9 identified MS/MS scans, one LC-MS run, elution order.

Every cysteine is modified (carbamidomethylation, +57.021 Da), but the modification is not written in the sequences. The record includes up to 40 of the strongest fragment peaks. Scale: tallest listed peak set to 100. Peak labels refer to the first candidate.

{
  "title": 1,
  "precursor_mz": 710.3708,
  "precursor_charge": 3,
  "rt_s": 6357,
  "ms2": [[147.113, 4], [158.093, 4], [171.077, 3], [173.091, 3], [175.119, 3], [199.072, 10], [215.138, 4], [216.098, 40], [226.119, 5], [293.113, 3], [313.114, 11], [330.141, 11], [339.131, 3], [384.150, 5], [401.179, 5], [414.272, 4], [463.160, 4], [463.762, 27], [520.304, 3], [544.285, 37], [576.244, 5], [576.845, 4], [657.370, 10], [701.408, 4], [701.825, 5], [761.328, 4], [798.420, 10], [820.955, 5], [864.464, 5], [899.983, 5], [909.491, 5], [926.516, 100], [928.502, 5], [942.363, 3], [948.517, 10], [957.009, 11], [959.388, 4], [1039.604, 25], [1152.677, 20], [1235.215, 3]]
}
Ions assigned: y1+ = 147.113 | b2-NH3+ = 199.072 | b2+ = 216.098 | int(PQ) = 226.119 | b3-NH3+ = 313.114 | b3+ = 330.141 | b4-NH3+ = 384.150 | b4+ = 401.179 | int(SSCQ) = 463.160 | y8++ = 463.762 | y9++ = 520.304 | y10++ = 576.845 | y6+ = 701.408 | y14++ = 820.955 | y15++ = 864.464 | y16++ = 899.983 | y8-NH3+ = 909.491 | y8+ = 926.516 | y17++ = 957.009 | b9-NH3+ = 959.388 | y9+ = 1039.604 | y10+ = 1152.677
First choice: TNNASSCQIIIPQNQVGRK selected as M+1 (confidence 99%)
Chemical formula: C87H150N30O30S
Theoretical neutral mass: 2127.0855 Da
Residues the ladder does not order: T1-N2, S6-I9, P12-Q13, N14-R18

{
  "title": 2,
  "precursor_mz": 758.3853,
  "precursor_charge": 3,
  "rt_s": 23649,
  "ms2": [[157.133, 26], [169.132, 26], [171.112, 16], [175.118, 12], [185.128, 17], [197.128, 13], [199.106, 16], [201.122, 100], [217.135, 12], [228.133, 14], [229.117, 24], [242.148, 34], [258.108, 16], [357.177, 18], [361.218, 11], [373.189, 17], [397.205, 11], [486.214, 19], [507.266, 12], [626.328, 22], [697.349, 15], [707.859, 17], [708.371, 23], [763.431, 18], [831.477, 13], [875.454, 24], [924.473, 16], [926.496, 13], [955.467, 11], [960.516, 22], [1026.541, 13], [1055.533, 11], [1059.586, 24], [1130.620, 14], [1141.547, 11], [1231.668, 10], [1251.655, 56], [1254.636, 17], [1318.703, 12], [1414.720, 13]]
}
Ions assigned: a2+ = 201.122 | b2+ = 229.117 | b3+ = 357.177 | int(MIQ) = 373.189 | b4+ = 486.214 | y10++ = 626.328 | y11++ = 707.859 | y6+ = 763.431 | y7+ = 926.496 | y8+ = 1055.533 | y10+ = 1251.655 | y11+ = 1414.720
First choice: DLQEMIQYPVEYPDKYLK selected as M+1 (confidence 90%)
Chemical formula: C105H158N22O32S
Theoretical neutral mass: 2271.1133 Da
Residues the ladder does not order: D1-L2, M5-Q7, P9-V10, P13-K18

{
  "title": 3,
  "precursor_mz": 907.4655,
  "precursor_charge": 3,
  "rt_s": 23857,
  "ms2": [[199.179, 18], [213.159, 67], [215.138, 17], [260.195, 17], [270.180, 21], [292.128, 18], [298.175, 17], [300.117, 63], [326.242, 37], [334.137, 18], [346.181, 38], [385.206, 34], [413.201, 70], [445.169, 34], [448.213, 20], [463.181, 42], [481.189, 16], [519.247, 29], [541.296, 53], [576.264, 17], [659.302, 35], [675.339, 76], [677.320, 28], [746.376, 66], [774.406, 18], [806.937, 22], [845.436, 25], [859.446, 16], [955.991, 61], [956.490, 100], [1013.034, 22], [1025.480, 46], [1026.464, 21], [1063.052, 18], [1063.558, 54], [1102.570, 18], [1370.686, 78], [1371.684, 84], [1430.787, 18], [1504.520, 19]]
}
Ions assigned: int(IPS) = 298.175 | int(PSD) = 300.117 | y3+ = 346.181 | int(GDLV) = 385.206 | int(IPSD) = 413.201 | b4-H2O+ = 463.181 | b4+ = 481.189 | int(PSDLK) = 541.296 | b5-H2O+ = 576.264 | y6+ = 675.339 | b6-H2O+ = 677.320 | y7+ = 774.406 | y18++ = 955.991 | y18++ isotope = 956.490 | y20++ = 1063.052 | y20++ isotope = 1063.558 | y13+ = 1370.686 | y13+ isotope = 1371.684
First choice: ESYTITIPSDLKPGDLVDVTLDNGR selected as M+2 (confidence 90%)
Chemical formula: C118H192N30O43
Theoretical neutral mass: 2717.3760 Da
Residues the ladder does not order: E1-T4, T6-I7, P8-K12, P13-D18, T20-D22, N23-R25

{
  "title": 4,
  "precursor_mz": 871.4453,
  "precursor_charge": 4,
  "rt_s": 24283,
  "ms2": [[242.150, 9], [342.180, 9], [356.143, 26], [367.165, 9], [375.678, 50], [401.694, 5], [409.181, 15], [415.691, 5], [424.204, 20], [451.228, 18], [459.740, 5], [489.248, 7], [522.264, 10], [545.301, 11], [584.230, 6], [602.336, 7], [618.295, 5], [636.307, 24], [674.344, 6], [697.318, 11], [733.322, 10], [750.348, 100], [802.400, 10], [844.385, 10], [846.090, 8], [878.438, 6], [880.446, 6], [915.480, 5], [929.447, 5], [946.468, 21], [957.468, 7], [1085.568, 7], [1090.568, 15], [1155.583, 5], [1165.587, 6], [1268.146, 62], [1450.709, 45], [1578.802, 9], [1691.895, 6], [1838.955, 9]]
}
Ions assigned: int(IQ) = 242.150 | int(PMI) = 342.180 | int(PEE) = 356.143 | b7-NH3++ = 367.165 | b7++ = 375.678 | b4+ = 409.181 | b8-NH3++ = 415.691 | b8++ = 424.204 | int(PMIF) = 489.248 | b5+ = 522.264 | y5+ = 545.301 | int(PMIFL) = 602.336 | b6-H2O+ = 618.295 | b6+ = 636.307 | y6+ = 674.344 | int(PEEPMI) = 697.318 | b7-NH3+ = 733.322 | b7+ = 750.348 | y7+ = 802.400 | y8+ = 915.480 | b9-NH3+ = 929.447 | b9+ = 946.468 | y19++ = 1090.568 | y10+ = 1165.587 | y22++ = 1268.146 | y13+ = 1450.709 | y14+ = 1578.802 | y15+ = 1691.895 | y16+ = 1838.955
First choice: HAAELNNPVPEEPMIFLKPTSSYIQEGEAIR selected as M+2 (confidence 99%)
Chemical formula: C155H242N40O49S
Theoretical neutral mass: 3479.7395 Da
Residues the ladder does not order: H1-E4, P10-E12, P13-I15, P19-S21, S22-Y23, G27-R31

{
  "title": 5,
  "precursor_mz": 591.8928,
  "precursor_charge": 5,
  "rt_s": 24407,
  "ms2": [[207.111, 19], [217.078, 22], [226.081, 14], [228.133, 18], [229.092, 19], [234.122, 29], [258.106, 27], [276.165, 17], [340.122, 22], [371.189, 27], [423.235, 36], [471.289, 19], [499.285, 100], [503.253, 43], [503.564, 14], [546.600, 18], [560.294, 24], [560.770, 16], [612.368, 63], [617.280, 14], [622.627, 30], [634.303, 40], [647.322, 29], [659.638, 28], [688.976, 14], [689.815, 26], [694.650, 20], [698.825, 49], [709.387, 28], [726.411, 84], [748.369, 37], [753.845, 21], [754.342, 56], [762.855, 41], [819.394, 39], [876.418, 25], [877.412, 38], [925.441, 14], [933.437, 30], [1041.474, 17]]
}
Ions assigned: int(LN) = 228.133 | int(NN) = 229.092 | int(QE) = 258.106 | y2+ = 276.165 | int(LQE) = 371.189 | y3+ = 423.235 | a5+ = 471.289 | b5+ = 499.285 | y8++ = 503.253 | y13+++ = 546.600 | y4+ = 560.294 | y9++ = 560.770 | b6+ = 612.368 | y15+++ = 622.627 | y10++ = 634.303 | y5+ = 647.322 | y11-H2O++ = 689.815 | y17+++ = 694.650 | y11++ = 698.825 | b7-NH3+ = 709.387 | b7+ = 726.411 | y6+ = 748.369 | y12-H2O++ = 753.845 | y12-NH3++ = 754.342 | y12++ = 762.855 | y13++ = 819.394 | y14++ = 876.418 | y7+ = 877.412 | y15++ = 933.437 | y17++ = 1041.474
First choice: KLGEALNFSENNLQEFDKETSHFTR selected as M+1 (confidence 99%)
Chemical formula: C129H196N36O44
Theoretical neutral mass: 2953.4206 Da
Residues the ladder does not order: K1-A5, S9-E10, T24-R25

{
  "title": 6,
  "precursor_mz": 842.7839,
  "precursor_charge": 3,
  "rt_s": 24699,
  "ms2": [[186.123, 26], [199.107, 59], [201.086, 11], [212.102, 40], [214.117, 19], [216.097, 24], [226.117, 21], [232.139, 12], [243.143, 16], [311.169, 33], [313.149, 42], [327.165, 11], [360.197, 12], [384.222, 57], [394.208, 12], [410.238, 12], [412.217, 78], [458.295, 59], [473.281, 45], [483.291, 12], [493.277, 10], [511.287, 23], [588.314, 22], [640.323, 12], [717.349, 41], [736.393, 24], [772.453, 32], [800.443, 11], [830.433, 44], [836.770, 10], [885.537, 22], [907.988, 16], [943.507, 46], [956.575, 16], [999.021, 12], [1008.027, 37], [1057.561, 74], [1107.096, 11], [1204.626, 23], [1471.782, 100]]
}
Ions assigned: int(NV-CO) = 186.123 | b2+ = 199.107 | int(EA) = 201.086 | int(PN) = 212.102 | int(NV) = 214.117 | int(TN) = 216.097 | y2+ = 232.139 | int(NK) = 243.143 | int(PNV) = 311.169 | b3+ = 313.149 | y3+ = 360.197 | a4+ = 384.222 | b4-H2O+ = 394.208 | int(PNVV) = 410.238 | b4+ = 412.217 | y4+ = 473.281 | a5+ = 483.291 | b5-H2O+ = 493.277 | b5+ = 511.287 | b6+ = 640.323 | y6+ = 717.349 | y13++ = 736.393 | y14++ = 800.443 | y7+ = 830.433 | p-NH3+++ = 836.770 | y16++ = 907.988 | y18-H2O++ = 999.021 | y18++ = 1008.027 | y9+ = 1057.561 | y20++ = 1107.096 | y10+ = 1204.626 | y13+ = 1471.782
First choice: TPNVVEATNKPGLFNLLEDIQGR selected as M+1 (confidence 99%)
Chemical formula: C111H181N31O36
Theoretical neutral mass: 2524.3286 Da
Residues the ladder does not order: T1-P2, T8-N9, P11-L13, N15-L16, E18-D19, G22-R23

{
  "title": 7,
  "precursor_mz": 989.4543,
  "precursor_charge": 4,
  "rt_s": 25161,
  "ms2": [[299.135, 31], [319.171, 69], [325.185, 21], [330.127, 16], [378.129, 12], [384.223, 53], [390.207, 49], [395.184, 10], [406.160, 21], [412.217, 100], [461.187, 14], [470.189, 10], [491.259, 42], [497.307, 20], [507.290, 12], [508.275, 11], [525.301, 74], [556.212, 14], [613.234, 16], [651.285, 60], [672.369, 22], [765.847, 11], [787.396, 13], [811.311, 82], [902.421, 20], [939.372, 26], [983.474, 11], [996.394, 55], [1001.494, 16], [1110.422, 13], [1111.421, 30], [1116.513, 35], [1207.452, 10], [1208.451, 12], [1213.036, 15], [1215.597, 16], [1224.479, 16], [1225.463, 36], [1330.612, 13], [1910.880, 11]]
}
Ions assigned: b3+ = 299.135 | y3+ = 319.171 | int(PNI) = 325.185 | int(DDV) = 330.127 | int(FDD) = 378.129 | a4+ = 384.223 | y4+ = 390.207 | int(WAH) = 395.184 | y7++ = 406.160 | b4+ = 412.217 | y8-H2O++ = 461.187 | y8++ = 470.189 | y5+ = 491.259 | a5+ = 497.307 | b5-H2O+ = 507.290 | b5-NH3+ = 508.275 | b5+ = 525.301 | y10++ = 556.212 | y11++ = 613.234 | y6+ = 651.285 | b6+ = 672.369 | b7+ = 787.396 | y7+ = 811.311 | b8+ = 902.421 | y8+ = 939.372 | b9-H2O+ = 983.474 | y9+ = 996.394 | b9+ = 1001.494 | y10+ = 1111.421 | b10+ = 1116.513 | y11-H2O+ = 1207.452 | y11-H2O+ isotope = 1208.451 | y11+ = 1225.463 | b12+ = 1330.612
First choice: SPNIIFDDVDVDEALQWAHLGVFFNN(+0.98)GQCCTAGSR selected as M+1 (confidence 90%)
Chemical formula: C172H253N47O57S2
Theoretical neutral mass: 3952.7785 Da
Residues the ladder does not order: S1-N3, V11-D12, E13-F24, G33-R35

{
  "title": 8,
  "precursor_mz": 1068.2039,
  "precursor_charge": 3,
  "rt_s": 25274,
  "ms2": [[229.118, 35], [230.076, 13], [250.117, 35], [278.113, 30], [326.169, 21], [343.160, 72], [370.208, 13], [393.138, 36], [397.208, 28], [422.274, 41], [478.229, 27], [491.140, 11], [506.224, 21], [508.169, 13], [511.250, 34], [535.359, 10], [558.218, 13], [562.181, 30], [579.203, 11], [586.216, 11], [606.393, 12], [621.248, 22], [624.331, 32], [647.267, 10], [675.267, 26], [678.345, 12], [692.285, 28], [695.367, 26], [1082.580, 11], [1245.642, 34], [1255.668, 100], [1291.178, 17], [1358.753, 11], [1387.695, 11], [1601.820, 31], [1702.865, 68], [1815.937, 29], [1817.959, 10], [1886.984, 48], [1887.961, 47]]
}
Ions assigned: b2+ = 229.118 | int(DN) = 230.076 | int(NY-CO) = 250.117 | int(NY) = 278.113 | int(PDI) = 326.169 | b3+ = 343.160 | int(ANIA) = 370.208 | int(DNY) = 393.138 | int(APDI) = 397.208 | y3+ = 422.274 | a4+ = 478.229 | b4+ = 506.224 | int(DNYD) = 508.169 | int(PDIAN) = 511.250 | y4+ = 535.359 | y5+ = 606.393 | b5+ = 621.248 | int(PDIANI) = 624.331 | b6-NH3+ = 675.267 | b6+ = 692.285 | y9+ = 1082.580 | y10+ = 1245.642 | y22++ = 1255.668 | y23++ = 1291.178 | y13+ = 1601.820 | y14+ = 1702.865 | y15+ = 1815.937 | y16+ = 1886.984
First choice: LDNYDAPDIANIAITNELYEEAFAIFKK selected as M+1 (confidence 99%)
Chemical formula: C147H221N33O47
Theoretical neutral mass: 3200.5918 Da
Residues the ladder does not order: L1-D2, P7-I12, N16-L18, E20-F23, F26-K28

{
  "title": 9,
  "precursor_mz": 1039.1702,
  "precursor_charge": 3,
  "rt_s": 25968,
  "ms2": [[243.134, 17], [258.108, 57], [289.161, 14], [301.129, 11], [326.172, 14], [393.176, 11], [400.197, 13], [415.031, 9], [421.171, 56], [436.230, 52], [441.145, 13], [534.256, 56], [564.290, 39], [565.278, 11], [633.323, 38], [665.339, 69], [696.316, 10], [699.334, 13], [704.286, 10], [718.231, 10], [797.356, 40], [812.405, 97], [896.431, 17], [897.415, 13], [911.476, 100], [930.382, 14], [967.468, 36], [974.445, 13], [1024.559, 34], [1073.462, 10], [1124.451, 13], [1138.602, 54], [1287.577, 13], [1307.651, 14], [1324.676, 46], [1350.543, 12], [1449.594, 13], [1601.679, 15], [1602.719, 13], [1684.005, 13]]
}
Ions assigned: int(LE) = 243.134 | b3+ = 258.108 | y2+ = 289.161 | int(WN) = 301.129 | int(PEV) = 326.172 | a4+ = 393.176 | int(VWN) = 400.197 | b4+ = 421.171 | y3+ = 436.230 | b5+ = 534.256 | y4+ = 564.290 | b6+ = 633.323 | y5+ = 665.339 | y6+ = 812.405 | y7+ = 911.476 | y8+ = 1024.559 | b10+ = 1124.451 | y9+ = 1138.602 | y10-NH3+ = 1307.651 | y10+ = 1324.676 | b12+ = 1350.543
First choice: DAAYLVNM(+15.99)DDPEVLEVWNLVFTQFNR selected as M+1 (confidence 99%)
Chemical formula: C141H208N34O44S
Theoretical neutral mass: 3113.4804 Da
Residues the ladder does not order: D1-A3, N7-D10, P11-E12, V13-V16, N25-R26

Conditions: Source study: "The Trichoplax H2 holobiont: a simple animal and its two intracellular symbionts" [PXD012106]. The sample was sourced from Trichoplax sp. H2. The sample: material: whole animals. The enzyme used for digestion was trypsin. Which instrument and fragmentation? Q Exactive and HCD.